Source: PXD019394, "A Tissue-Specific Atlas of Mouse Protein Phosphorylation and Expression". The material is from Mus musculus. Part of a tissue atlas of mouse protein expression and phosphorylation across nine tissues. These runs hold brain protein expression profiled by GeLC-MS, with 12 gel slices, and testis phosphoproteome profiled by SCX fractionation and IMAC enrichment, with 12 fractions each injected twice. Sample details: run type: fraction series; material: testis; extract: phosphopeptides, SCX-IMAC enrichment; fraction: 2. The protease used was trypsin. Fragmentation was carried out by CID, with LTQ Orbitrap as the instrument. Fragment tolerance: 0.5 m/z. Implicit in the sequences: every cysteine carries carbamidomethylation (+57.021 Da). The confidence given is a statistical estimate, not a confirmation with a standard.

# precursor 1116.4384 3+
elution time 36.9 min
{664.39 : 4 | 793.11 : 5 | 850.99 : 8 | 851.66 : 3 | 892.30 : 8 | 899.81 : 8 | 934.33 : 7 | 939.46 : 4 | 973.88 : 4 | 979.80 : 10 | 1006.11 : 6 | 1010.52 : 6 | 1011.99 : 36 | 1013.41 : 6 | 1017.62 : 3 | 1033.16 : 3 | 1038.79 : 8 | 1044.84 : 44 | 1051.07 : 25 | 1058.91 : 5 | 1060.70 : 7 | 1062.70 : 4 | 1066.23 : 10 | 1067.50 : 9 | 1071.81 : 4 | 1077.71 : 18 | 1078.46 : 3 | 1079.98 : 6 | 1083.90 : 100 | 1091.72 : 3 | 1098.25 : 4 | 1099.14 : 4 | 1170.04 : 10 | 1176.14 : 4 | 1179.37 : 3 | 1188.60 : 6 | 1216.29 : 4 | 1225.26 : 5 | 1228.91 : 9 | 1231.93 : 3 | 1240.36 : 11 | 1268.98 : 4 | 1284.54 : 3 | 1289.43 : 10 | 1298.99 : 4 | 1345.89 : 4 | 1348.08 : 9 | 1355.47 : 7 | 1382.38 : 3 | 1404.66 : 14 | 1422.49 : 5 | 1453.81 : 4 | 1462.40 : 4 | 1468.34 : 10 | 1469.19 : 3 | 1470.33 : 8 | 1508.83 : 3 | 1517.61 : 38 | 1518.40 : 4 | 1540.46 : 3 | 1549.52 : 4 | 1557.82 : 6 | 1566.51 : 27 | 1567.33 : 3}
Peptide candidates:
- SQPQVLVEQSQSAS(ph)GRDS(ph)DT(ph)DVEEESSGR (confidence 0.65)
- SQPQVLVEQSQS(ph)ASGRDS(ph)DT(ph)DVEEESSGR (confidence 0.25)
From protein: Mediator of DNA damage checkpoint protein 1 (Mdc1, Q5PSV9) | Position in protein: 425-453 | Taxon: Mus musculus
Identified fragments, taking the likeliest candidate:
prec-H3PO4 3+	1083.90
y27 3+	1044.84
y27-H3PO4 2+ or y26 2+	1517.61
y27 2+	1566.51
y19-H3PO4 2+	1077.71
y24 2+	1404.66
y22-H2O 2+	1289.43
y20 2+	1170.04
b22-H3PO4 2+ or b21 2+	1228.91
y23 2+	1348.08
y8	892.30
y15 2+	899.81
y12	1470.33
y15-H3PO4 2+	850.99
y16-H3PO4 2+	934.33
y18-H3PO4 2+	1013.41
y10	1188.60
b25-H3PO4 2+	1422.49
b17 2+	939.46
y6	664.39
b18-H3PO4 2+	973.88
b21-H3PO4 2+	1179.37
b15-H3PO4	1508.83